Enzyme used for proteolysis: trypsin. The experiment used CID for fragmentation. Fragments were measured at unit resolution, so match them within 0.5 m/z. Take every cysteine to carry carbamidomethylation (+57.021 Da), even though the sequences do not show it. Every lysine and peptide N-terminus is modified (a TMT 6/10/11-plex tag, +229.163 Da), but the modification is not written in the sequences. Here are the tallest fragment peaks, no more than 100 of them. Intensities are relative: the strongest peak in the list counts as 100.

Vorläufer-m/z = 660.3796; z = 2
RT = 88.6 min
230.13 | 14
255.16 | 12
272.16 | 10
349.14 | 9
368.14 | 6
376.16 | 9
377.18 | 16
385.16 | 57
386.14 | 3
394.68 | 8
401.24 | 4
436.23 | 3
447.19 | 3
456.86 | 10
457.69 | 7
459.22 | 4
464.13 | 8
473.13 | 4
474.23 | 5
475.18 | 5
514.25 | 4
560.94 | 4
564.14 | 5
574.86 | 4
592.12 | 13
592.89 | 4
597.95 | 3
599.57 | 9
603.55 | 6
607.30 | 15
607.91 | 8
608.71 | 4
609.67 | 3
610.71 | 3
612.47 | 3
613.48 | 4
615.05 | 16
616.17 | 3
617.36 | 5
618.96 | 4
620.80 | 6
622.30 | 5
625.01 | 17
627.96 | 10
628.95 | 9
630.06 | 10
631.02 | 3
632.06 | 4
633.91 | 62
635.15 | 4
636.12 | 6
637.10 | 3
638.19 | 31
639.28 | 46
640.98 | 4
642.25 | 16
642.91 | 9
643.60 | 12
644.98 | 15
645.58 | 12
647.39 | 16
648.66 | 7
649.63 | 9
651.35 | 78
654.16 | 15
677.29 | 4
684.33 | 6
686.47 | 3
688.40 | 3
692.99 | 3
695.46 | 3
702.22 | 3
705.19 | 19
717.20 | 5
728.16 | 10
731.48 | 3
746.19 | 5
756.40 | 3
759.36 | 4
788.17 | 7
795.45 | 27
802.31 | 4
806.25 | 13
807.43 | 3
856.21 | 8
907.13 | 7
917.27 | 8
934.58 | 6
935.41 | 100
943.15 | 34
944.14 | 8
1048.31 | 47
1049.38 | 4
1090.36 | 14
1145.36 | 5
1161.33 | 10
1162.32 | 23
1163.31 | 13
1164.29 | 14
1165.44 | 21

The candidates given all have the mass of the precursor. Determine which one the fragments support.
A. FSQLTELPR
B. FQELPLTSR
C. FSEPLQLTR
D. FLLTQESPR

Answer: A

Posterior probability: 99%
Assigned peaks: b6 (935.41), p-H2O(2+) (651.35), y3 (385.16), b7 (1048.31), y8 (943.15), b4 (705.19), b1 (377.18), y5 (615.05), b5 (806.25), b3 (592.12), y2 (272.16), y6 (728.16), a1 (349.14), y7 (856.21), b2 (464.13), b6-H2O (917.27), y8 13C (944.14), b5-H2O (788.17), a3 (564.14), b8 (1145.36), b7 13C (1049.38), y4 (514.25), b5 13C (807.43), y3 13C (386.14), y5 13C (616.17), a2 (436.23)